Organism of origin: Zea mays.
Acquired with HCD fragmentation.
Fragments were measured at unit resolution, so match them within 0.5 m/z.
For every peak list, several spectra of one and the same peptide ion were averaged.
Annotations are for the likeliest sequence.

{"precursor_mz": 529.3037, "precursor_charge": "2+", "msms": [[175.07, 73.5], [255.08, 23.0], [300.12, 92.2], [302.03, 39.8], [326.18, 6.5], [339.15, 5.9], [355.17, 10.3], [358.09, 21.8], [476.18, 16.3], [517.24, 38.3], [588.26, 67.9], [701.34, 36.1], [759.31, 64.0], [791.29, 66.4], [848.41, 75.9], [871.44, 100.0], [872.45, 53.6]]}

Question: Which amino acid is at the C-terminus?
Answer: That is arginine (R).

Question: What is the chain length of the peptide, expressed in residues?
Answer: The peptide has 10 residues.

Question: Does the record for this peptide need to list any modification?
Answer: No, nothing to report.

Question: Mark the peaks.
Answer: y1 at 175.07 | y4 at 517.24 | y5 at 588.26 | y8 at 871.44 | b3 at 300.12 | y8 iso1 at 872.45

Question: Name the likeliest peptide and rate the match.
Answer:
- SVLLGALNDR (confident, 98%)

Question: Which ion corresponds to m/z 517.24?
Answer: m/z 517.24 represents y4, namely the last 4 residues (LNDR), charge 1+.

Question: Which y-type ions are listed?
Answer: y1, y4, y5 and y8.